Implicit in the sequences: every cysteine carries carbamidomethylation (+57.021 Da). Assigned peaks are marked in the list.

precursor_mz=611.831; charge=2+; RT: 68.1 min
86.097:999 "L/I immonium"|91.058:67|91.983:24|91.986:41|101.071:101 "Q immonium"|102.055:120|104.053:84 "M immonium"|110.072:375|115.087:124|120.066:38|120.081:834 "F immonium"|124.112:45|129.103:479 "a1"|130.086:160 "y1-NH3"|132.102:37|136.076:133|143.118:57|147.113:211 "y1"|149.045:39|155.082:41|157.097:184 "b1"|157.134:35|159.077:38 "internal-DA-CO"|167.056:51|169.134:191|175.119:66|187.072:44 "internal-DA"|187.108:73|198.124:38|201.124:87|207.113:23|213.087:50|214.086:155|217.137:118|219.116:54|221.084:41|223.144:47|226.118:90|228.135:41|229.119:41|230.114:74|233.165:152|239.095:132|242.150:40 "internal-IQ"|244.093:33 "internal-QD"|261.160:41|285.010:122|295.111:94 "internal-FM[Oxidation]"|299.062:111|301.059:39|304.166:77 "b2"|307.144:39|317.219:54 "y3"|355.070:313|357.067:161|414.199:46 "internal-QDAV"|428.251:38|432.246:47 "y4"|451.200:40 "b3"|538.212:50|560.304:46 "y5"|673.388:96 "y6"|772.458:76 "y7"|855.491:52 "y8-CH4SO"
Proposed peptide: [Carbamyl]-LFM[Oxidation]VIQDAVK [0.90]
Elemental formula: C55H91N13O16S
Backbone bonds with an ion: 8 of 9
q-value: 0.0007
Protein: Chaperone protein skp (DYL72_03955, A0A191W5R4)
Protein positions: 125-134
Species: Vibrio anguillarum
Precursor neutral mass: 1221.647 Da
Order not fixed by the main ion series: A8-V9

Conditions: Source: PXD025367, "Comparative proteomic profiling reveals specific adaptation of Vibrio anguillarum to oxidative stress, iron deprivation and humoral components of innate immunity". Sample from Vibrio anguillarum. Cleavage enzyme: trypsin. Setup: Q Exactive, HCD.